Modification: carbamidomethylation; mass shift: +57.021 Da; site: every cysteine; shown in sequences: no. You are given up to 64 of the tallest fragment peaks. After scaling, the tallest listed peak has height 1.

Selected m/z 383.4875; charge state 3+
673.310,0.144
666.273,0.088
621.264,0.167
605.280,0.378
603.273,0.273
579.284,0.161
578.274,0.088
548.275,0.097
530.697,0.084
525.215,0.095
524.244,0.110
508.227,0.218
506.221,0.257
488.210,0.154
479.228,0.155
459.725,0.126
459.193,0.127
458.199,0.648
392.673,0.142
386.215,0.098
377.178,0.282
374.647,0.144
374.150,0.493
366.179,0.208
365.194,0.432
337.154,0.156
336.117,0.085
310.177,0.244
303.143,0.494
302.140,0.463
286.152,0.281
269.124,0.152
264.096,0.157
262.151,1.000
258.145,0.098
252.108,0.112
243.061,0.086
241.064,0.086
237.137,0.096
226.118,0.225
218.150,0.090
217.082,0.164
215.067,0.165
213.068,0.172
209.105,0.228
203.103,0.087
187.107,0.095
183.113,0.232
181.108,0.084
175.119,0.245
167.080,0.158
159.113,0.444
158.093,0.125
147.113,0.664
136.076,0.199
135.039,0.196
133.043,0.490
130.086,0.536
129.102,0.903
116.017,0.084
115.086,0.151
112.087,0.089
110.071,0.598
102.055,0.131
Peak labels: 102.06 (E immonium), 110.07 (H immonium), 129.10 (y1-H2O), 130.09 (y1-NH3), 133.04 (C(cam) immonium), 147.11 (y1), 218.15 (y2), 337.15 (y6++), 392.67 (y7-H2O++), 459.19 (y8++), 479.23 (y4), 530.70 (y9-NH3++), 673.31 (y6)
Leading candidate: ACDEGHCTAK, probability 0.99
Formula: C43H69N15O18S2
Mass error: +1.8 ppm
Explained intensity: 28%
Backbone bonds with an ion: 5 of 9
Protein match: Isovaleryl-CoA dehydrogenase, mitochondrial (IVD, P26440)
Protein's organism: Homo sapiens
Stretches of unproven order: A1-C2, D3-E4, G5-H6, C7-T8

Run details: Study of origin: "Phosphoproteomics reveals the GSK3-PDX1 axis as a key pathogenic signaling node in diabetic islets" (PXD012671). The study covers Homo sapiens and Mus musculus. Conditions of this sample: material: pancreatic islets. Digest: trypsin. Tandem mass spectra were obtained on Q Exactive by means of HCD fragmentation.